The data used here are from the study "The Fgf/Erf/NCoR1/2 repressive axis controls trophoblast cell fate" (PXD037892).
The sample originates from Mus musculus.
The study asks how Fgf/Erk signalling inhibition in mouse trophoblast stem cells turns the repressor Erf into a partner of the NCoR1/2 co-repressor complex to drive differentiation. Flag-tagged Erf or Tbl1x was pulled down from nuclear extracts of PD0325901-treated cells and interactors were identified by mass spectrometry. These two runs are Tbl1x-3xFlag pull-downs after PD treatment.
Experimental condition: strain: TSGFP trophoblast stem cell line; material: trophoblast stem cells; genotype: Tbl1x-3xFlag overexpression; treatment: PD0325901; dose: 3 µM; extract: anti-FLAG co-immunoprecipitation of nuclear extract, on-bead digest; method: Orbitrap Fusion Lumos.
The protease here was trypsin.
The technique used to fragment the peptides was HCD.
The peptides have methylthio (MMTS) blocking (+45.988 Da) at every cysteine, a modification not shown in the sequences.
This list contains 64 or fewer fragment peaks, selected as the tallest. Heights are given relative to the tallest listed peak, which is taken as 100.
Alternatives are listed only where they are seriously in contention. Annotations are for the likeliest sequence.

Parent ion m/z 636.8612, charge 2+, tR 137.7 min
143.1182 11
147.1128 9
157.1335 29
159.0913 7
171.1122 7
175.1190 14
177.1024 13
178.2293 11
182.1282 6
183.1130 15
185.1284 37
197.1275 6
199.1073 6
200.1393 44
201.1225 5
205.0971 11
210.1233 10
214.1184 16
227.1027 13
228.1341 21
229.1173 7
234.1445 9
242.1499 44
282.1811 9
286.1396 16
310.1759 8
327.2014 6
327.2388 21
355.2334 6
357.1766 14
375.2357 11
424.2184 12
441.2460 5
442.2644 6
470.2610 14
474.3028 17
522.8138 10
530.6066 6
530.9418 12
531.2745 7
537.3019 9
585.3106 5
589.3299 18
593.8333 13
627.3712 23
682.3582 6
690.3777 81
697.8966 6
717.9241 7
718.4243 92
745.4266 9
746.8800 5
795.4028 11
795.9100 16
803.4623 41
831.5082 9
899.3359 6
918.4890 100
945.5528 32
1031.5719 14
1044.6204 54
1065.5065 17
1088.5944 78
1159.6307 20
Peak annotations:
ion	m/z
y1	175.12
y3	375.24
y4	474.30
y5	589.33
y6	690.38
y7	803.46
y8	918.49
y9	1031.57
y10	1088.59
y11	1159.63
b2	185.13
b3	242.15
b4	355.23
b5	470.26
a2	157.13
a4	327.24
a5	442.26
int(GL-CO)	143.12
int(GL)	171.11
int(SL-H2O)	183.11
int(SL)	201.12
int(LD)	229.12
int(GLD)	286.14
int(AGLD)	357.18
Suggested sequence: LAGLDITDVSLR
Confidence: confident
Mods: none; Elemental formula: C55H97N15O19; Matched intensity: 52%; Bonds covered: 10 of 11; Measured neutral mass: 1271.708 Da; Order not fixed by the main ion series: S10-L11
Apparently also in the isolation window: QVVNIPSFIVR, charge 2, m/z 636.38; its peaks: b2 228.13, b3 327.20, b4 441.25, y6 718.42, y7 831.51, y8 945.55, y9 1044.62